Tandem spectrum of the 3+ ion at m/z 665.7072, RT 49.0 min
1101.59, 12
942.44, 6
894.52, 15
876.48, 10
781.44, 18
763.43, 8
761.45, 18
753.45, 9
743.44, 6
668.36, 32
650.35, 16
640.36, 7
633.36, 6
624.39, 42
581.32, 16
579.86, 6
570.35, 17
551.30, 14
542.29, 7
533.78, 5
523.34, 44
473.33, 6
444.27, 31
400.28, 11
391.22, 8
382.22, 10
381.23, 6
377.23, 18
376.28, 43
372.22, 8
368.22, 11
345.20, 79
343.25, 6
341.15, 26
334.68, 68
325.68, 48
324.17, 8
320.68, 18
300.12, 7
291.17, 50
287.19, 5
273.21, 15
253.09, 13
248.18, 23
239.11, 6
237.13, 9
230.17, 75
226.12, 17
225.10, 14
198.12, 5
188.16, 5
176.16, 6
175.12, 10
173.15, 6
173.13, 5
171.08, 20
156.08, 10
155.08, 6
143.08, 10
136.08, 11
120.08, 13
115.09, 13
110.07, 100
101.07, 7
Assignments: y1 at 376.28; y2 at 523.34; y3 at 624.39; y4 at 761.45; y4++ at 381.23; y5 at 876.48; y7 at 1101.59; y7++ at 551.30; b1 at 345.20; b2 at 444.27; b3 at 581.32; b3++ at 291.17; b4 at 668.36; b4++ at 334.68; b5 at 781.44; b5++ at 391.22; b6 at 894.52; y4-H2O at 743.44; y4-H2O++ at 372.22; y7-H2O++ at 542.29; b4-H2O at 650.35; b4-H2O++ at 325.68; b5-H2O at 763.43; b5-H2O++ at 382.22; a4 at 640.36; a5 at 753.45; PQ-CO internal at 198.12; HS internal at 225.10; PQ internal at 226.12; VH internal at 237.13; HT internal at 239.11; DH internal at 253.09; VHS internal at 324.17; PQD internal at 341.15; immonium Q at 101.07; immonium H at 110.07; immonium F at 120.08; cleaved tag at 230.17
Putative peptide: [+229.1629]-N[+0.9840]VHSILPQDHTFK[+229.1629]
Confidence: confident, 99%
Chemical formula: C85[13C]8H145N21[15N]2O25 | Calculated monoisotopic mass: 1994.0991 Da | Share of listed intensity explained: 78% | Cleavages seen: 11 of 12 | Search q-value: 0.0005 | From protein: MAM domain-containing protein 2 (MAMDC2, Q7Z304) | Species: Homo sapiens | Measured neutral mass: 1994.100 Da

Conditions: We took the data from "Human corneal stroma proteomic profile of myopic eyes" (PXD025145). Taxon: Homo sapiens. Sample conditions: run type: fraction series; material: corneal stroma tissue (surgical lenticule); clinical group: myopia; tmt channels: low myopia (3 pools) and high myopia (3 pools); fraction: fraction 8. The protease here was trypsin. Fragmentation by HCD; spectra measured on Q Exactive.